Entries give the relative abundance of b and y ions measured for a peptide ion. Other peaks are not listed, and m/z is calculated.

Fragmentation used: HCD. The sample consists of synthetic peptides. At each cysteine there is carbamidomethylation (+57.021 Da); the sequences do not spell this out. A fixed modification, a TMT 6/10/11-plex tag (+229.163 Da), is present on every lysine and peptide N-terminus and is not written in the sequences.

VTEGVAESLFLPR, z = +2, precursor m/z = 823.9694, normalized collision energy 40
175.119, 749 y1
272.172, 689 y2
329.239, 999 b1
385.256, 190 y3
430.286, 240 b2
532.324, 130 y4
559.329, 330 b3
616.350, 500 b4
645.408, 100 y5
715.419, 759 b5
732.440, 480 y6
786.456, 390 b6
861.483, 130 y7
915.498, 270 b7
932.520, 140 y8
1002.531, 380 b8
1088.610, 280 y10
1115.615, 180 b9
1217.652, 90 y11
1318.700, 270 y12

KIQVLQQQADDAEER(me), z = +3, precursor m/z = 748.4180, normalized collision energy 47
189.135, 410 y1
294.218, 240 b1^2
318.177, 310 y2
350.760, 260 b2^2
414.789, 999 b3^2
447.220, 20 y3
464.323, 240 b4^2
518.257, 230 y4
520.865, 110 b5^2
584.895, 60 b6^2
587.428, 150 b1
633.284, 110 y5
648.924, 20 b7^2
700.512, 60 b2
748.311, 30 y6
819.348, 40 y7
828.571, 100 b3
927.639, 30 b4
947.406, 10 y8
1040.723, 10 b5

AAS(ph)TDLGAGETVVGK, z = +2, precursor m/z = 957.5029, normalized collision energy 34
301.207, 509 b1
372.244, 430 b2
376.276, 639 y1
433.297, 999 y2
532.366, 569 y3
631.434, 170 y4
732.482, 280 y5
755.317, 130 b5
861.524, 60 y6
868.401, 80 b6
918.546, 270 y7
989.583, 130 y8
996.460, 40 b8
1046.604, 310 y9
1159.688, 320 y10
1274.715, 80 y11
1375.763, 80 y12

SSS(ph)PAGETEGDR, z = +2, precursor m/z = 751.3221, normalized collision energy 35
175.119, 649 y1
317.202, 170 b1
347.167, 250 y3
404.234, 70 b2
476.210, 60 y4
571.233, 50 b3
577.258, 210 y5
739.323, 80 b5
763.322, 150 y7
931.412, 999 y9

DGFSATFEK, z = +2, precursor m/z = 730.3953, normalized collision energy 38
345.197, 999 b1
376.276, 440 y1
402.219, 130 b2
505.318, 180 y2
549.287, 150 b3
636.319, 160 b4
652.387, 190 y3
707.356, 160 b5
753.434, 160 y4
808.404, 160 b6
824.472, 90 y5
911.504, 100 y6
955.472, 70 b7
1058.572, 30 y7
1084.515, 110 b8
1115.593, 380 y8

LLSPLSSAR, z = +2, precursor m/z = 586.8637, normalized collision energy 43
175.119, 999 y1
246.156, 140 y2
315.682, 10 y6^2
333.188, 100 y3
343.254, 869 b1
420.220, 100 y4
456.338, 410 b2
533.304, 30 y5
543.370, 729 b3
630.357, 190 y6
640.423, 10 b4
717.389, 180 y7
753.507, 110 b5
830.473, 250 y8
840.539, 60 b6
927.571, 30 b7

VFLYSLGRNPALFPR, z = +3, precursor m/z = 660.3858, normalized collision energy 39
175.119, 594 y1
210.124, 25 y3^2
272.172, 594 y2
329.239, 759 b1
350.711, 139 y6^2
407.732, 25 y7^2
419.240, 291 y3
476.307, 544 b2
485.783, 38 y8^2
514.293, 63 y9^2
532.324, 202 y4
570.835, 63 y10^2
583.350, 531 b8^2
589.391, 771 b3
603.361, 190 y5
614.352, 63 y11^2
640.372, 582 b9^2
688.898, 101 b10^2
695.883, 101 y12^2
700.414, 999 y6
724.417, 670 b11^2
752.454, 443 b4
780.959, 531 b12^2
814.457, 430 y7
825.959, 291 y14^2
839.486, 354 b5
854.493, 177 b13^2
903.019, 89 b14^2
952.570, 63 b6
1009.592, 89 b7

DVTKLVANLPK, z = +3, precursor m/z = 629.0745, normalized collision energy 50
345.197, 919 b1
376.276, 390 y1
444.266, 320 b2
451.789, 460 b4^2
473.328, 999 y2
508.331, 310 b5^2
545.313, 290 b3
557.865, 230 b6^2
586.413, 80 y3
593.384, 100 b7^2
650.405, 80 b8^2
700.456, 60 y4
771.493, 70 y5
902.571, 130 b4
1015.655, 80 b5
1114.724, 40 b6
1299.804, 20 b8

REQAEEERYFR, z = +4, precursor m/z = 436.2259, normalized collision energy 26
175.119, 60 y1
193.639, 20 b1^2
258.161, 30 b2^2
321.180, 130 y4^2
322.187, 70 y2
357.708, 30 b4^2
385.701, 999 y5^2
419.884, 110 b8^3
422.230, 180 b5^2
450.222, 110 y6^2
474.239, 30 b9^3
485.251, 100 y3
486.751, 869 b6^2
514.743, 120 y7^2
515.314, 20 b2
523.262, 80 b10^3
550.262, 110 y8^2
551.272, 120 b7^2
614.291, 40 y9^2
678.813, 10 y10^2